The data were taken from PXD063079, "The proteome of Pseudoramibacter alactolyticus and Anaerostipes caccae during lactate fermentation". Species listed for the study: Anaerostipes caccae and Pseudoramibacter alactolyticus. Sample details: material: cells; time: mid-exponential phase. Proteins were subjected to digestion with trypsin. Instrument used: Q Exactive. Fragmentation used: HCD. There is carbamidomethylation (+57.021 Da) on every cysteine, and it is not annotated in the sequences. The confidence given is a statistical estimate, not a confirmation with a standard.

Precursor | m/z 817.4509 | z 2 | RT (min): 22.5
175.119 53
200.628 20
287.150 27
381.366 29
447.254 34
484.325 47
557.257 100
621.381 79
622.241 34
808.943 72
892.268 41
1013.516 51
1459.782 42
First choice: FRANALNPEHPVLR
Posterior probability: 0.60
Neutral mass: 1632.887 Da
Fragment annotation:
621.381	y5
808.943	p-NH3 2+
175.119	y1
1013.516	b9
484.325	y4
1459.782	b13
287.150	b2-NH3